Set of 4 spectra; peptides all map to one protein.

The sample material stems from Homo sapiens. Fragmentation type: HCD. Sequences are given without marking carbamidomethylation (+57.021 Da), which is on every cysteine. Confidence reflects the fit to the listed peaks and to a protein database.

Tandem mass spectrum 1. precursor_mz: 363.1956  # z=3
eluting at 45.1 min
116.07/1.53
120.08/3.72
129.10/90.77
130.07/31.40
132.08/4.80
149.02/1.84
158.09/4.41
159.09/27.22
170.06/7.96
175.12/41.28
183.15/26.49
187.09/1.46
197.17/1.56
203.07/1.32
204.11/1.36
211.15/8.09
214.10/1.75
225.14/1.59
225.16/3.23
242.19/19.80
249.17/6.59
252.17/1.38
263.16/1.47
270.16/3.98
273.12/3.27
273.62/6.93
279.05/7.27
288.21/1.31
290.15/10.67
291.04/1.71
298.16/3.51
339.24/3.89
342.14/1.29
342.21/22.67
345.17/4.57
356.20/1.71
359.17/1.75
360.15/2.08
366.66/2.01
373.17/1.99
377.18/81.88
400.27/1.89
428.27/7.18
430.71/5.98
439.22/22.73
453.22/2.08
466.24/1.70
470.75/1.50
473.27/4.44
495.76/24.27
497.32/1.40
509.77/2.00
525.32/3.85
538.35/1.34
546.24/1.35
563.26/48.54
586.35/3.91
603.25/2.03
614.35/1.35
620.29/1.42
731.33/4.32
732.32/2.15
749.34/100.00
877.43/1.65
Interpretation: PLKWWSDR 99%
Fragment ions: y1-NH3 = 158.09, W immonium = 159.09, y1 = 175.12, a2 = 183.15, internal SD = 203.07, b2 = 211.15, internal LK = 242.19, b4²⁺ = 263.16, y2-NH3 = 273.12, y4-NH3²⁺ = 273.62, y2 = 290.15, b3 = 339.24, internal WW-CO = 345.17, b5²⁺ = 356.20, y3-H2O = 359.17, y3-NH3 = 360.15, y5-NH3²⁺ = 366.66, internal WW = 373.17, y3 = 377.18, internal LKW = 428.27, y6-NH3²⁺ = 430.71, y6²⁺ = 439.22, y7²⁺ = 495.76, a4 = 497.32, b4 = 525.32, y4-NH3 = 546.24, y4 = 563.26, internal LKWW = 614.35, y5-H2O = 731.33, y5 = 749.34, y6 = 877.43

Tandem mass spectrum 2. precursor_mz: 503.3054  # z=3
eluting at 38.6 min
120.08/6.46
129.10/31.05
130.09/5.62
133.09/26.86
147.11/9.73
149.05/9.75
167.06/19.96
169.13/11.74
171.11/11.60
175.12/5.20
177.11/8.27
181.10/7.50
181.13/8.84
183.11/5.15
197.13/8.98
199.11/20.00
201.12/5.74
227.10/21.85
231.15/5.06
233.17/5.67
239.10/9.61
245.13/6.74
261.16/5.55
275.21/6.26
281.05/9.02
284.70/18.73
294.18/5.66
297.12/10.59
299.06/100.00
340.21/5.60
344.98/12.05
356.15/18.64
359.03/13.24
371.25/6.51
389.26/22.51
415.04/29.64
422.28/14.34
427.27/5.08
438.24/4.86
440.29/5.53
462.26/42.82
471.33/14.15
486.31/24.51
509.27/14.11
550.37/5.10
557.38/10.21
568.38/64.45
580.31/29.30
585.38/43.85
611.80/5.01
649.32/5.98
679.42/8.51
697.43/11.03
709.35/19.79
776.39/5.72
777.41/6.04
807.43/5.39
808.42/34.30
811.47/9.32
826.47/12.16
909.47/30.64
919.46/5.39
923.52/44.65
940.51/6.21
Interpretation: KIFPVPEEPPVKK 99%
Fragment ions: F immonium = 120.08, y1-H2O = 129.10, y1-NH3 = 130.09, y1 = 147.11, y2 = 275.21, y5²⁺ = 284.70, internal PVP = 294.18, y6-H2O²⁺ = 340.21, internal PEE = 356.15, b3-H2O = 371.25, b3 = 389.26, internal PPVK = 422.28, y8²⁺ = 462.26, y4 = 471.33, b4 = 486.31, a5 = 557.38, y5 = 568.38, b5 = 585.38, internal PVPEEP = 649.32, y6-H2O = 679.42, y6 = 697.43, b7 = 811.47, y7 = 826.47, y8 = 923.52, b8 = 940.51

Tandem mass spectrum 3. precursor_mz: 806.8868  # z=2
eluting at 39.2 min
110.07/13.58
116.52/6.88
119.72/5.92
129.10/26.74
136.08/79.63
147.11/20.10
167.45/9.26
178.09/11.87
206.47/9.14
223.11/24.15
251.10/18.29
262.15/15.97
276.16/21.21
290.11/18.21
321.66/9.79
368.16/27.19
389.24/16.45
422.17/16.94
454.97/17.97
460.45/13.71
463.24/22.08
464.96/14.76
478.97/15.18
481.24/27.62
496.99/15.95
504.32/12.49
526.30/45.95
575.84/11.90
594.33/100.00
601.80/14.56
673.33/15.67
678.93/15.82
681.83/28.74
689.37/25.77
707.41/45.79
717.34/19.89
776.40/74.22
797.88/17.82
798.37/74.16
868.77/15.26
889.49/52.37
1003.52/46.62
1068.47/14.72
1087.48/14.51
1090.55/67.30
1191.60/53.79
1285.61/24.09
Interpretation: YSGNTSNLSYHLEK 99%
Fragment ions: H immonium = 110.07, y1-H2O = 129.10, Y immonium = 136.08, y1 = 147.11, a2 = 223.11, b2 = 251.10, y2 = 276.16, b3-H2O = 290.11, y3 = 389.24, b4 = 422.17, y4 = 526.30, y12-NH3²⁺ = 673.33, y12²⁺ = 681.83, y5 = 689.37, y6 = 776.40, prec-H2O²⁺ = 797.88, prec-NH3²⁺ = 798.37, y7 = 889.49, y8 = 1003.52, b10 = 1087.48, y9 = 1090.55, y10 = 1191.60

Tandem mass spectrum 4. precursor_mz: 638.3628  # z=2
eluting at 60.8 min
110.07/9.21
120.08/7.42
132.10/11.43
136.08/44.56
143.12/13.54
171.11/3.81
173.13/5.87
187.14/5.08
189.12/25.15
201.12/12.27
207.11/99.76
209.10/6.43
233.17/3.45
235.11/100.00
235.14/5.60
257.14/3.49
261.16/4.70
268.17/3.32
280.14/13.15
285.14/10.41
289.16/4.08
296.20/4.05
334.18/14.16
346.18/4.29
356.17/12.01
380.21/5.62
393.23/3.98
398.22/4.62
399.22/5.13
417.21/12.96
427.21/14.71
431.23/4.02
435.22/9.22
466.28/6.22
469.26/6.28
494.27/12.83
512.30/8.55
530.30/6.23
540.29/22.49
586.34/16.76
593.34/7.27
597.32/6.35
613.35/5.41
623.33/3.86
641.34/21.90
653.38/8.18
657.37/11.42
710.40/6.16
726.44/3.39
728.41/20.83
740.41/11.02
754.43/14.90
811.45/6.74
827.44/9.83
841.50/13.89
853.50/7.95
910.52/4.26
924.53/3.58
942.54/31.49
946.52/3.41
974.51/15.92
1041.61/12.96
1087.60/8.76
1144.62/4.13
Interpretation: AYVTLAAHFLGL 99%
Fragment ions: H immonium = 110.07, F immonium = 120.08, y1 = 132.10, Y immonium = 136.08, y2-H2O = 171.11, internal VT-CO = 173.13, y2 = 189.12, internal VT = 201.12, a2 = 207.11, internal AH = 209.10, internal FL-CO = 233.17, b2 = 235.11, internal HF-CO = 257.14, internal FL = 261.16, internal AAH = 280.14, internal HF = 285.14, b3 = 334.18, internal AHF = 356.17, internal LAAH = 393.23, internal HFL = 398.22, b4-H2O = 417.21, internal AAHF = 427.21, b4 = 435.22, internal AHFL = 469.26, y10-H2O²⁺ = 512.30, b5-H2O = 530.30, y5 = 586.34, y6 = 657.37, y7 = 728.41, b8 = 827.44, y8 = 841.50, y9-H2O = 924.53, y9 = 942.54, a9 = 946.52, b9 = 974.51, y10 = 1041.61, b10 = 1087.60, b11 = 1144.62

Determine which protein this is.
E3 SUMO-protein ligase ZBED1 (ZBED1, O96006).

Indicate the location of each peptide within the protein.
YSGNTSNLSYHLEK (56-69), AYVTLAAHFLGL (209-220), KIFPVPEEPPVKK (519-531), PLKWWSDR (587-594).

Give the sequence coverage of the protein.
Out of 694 residues, 47; that is 7%.